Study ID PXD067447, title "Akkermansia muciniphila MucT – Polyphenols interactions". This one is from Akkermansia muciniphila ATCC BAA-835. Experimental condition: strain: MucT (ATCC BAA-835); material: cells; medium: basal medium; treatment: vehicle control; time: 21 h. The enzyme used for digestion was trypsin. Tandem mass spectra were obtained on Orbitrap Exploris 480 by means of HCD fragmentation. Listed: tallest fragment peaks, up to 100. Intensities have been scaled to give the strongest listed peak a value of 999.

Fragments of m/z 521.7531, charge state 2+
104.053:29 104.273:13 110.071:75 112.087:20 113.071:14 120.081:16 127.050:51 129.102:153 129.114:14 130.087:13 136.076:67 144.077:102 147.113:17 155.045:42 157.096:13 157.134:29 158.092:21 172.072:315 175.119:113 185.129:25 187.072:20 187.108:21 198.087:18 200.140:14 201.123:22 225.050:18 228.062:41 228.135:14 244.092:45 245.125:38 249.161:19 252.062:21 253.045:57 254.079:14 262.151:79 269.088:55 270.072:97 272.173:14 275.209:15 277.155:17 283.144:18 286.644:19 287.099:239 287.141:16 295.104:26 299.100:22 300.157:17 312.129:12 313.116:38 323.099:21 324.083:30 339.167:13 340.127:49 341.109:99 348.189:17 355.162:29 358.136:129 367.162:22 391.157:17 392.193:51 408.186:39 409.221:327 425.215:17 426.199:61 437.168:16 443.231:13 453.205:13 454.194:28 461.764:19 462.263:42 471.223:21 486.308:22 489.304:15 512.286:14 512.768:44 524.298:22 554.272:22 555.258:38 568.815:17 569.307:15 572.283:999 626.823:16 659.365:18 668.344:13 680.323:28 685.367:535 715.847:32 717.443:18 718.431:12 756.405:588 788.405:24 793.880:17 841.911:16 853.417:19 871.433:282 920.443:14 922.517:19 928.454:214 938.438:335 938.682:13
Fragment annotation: [(175.119, "y1"), (262.151, "y2"), (409.221, "y3"), (572.283, "y4"), (286.644, "y4++"), (685.367, "y5"), (756.405, "y6"), (871.433, "y7"), (928.454, "y8"), (172.072, "b2"), (287.099, "b3"), (358.136, "b4"), (471.223, "b5"), (158.092, "y1-NH3"), (245.125, "y2-NH3"), (392.193, "y3-NH3"), (554.272, "y4-H2O"), (555.258, "y4-NH3"), (668.344, "y5-NH3"), (853.417, "y7-H2O"), (155.045, "b2-NH3"), (269.088, "b3-H2O"), (270.072, "b3-NH3"), (340.127, "b4-H2O"), (341.109, "b4-NH3"), (453.205, "b5-H2O"), (454.194, "b5-NH3"), (144.077, "a2"), (157.134, "int(AL-CO)"), (185.129, "int(AL)"), (187.072, "int(DA)"), (244.092, "int(GDA)"), (249.161, "int(LY-CO)"), (277.155, "int(LY)"), (300.157, "int(DAL)"), (112.087, "immonium R-NH3"), (120.081, "immonium F"), (129.114, "immonium R"), (136.076, "immonium Y")]
Peptide call: NGDALYFSR, probability 0.99
Mods: none | Backbone bonds with an ion: 8 of 8 | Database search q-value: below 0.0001 | Protein match: 3-deoxy-manno-octulosonate cytidylyltransferase (kdsB, B2ULW9) | Stretches of unproven order: none